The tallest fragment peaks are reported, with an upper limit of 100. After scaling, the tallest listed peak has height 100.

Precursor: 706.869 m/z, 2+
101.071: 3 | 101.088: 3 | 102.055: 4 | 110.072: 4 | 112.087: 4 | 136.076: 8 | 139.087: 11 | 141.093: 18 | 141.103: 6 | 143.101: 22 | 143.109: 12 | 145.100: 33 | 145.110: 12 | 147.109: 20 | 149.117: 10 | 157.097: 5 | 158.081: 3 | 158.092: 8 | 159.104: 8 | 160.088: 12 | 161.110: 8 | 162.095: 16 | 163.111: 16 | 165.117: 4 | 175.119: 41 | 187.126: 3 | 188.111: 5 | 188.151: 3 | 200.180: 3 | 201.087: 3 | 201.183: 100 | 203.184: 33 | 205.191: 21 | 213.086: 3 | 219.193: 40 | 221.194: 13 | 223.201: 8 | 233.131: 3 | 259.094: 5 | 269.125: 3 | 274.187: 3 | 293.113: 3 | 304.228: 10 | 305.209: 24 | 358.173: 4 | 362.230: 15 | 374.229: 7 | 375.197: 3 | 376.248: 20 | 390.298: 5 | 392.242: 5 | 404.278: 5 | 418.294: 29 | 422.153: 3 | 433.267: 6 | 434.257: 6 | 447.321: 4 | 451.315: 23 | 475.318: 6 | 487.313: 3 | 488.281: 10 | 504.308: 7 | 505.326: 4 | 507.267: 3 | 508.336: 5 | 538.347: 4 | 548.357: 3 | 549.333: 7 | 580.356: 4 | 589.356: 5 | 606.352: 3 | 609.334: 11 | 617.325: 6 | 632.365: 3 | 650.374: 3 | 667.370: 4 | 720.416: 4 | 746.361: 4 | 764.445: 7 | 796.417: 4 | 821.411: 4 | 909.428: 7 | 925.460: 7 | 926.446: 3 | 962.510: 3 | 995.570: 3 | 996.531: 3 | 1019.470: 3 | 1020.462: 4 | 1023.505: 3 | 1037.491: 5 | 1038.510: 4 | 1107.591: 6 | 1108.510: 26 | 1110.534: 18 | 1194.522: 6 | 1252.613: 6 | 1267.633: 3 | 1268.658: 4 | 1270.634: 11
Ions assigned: 175.12 [y1 +R] | 375.20 [y3 +AQ[Deamidated]] | 488.28 [y4 +I] | 617.33 [y5 +E] | 746.36 [y6 +E] | 909.43 [y7 +Y] | 1037.49 [y8 +Q] | 376.25 [b1 +[iTRAQ8plex]-A] | 504.31 [b2 +Q] | 667.37 [b3 +Y] | 796.42 [b4 +E] | 925.46 [b5 +E] | 158.09 [y1-NH3] | 358.17 [y3-NH3] | 1019.47 [y8-H2O] | 1020.46 [y8-NH3] | 101.07 [Imm-Q] | 102.06 [Imm-E] | 112.09 [Imm-R-NH3] | 136.08 [Imm-Y]
Possible identities:
#1 [iTRAQ8plex]-AQYEEIAQ[Deamidated]R	firm
Calculated monoisotopic mass: 1411.7250 Da | Intensity explained: 16% | Bonds covered: 7 of 8 | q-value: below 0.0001

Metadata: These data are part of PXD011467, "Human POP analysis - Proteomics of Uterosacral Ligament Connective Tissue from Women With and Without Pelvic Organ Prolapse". The specimen is from Homo sapiens. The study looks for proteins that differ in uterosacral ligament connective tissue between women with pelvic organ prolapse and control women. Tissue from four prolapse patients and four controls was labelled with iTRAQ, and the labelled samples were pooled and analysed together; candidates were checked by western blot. Experimental condition: material: uterosacral ligament connective tissue. The proteins were cleaved with trypsin. Tandem mass spectra were obtained on Q Exactive.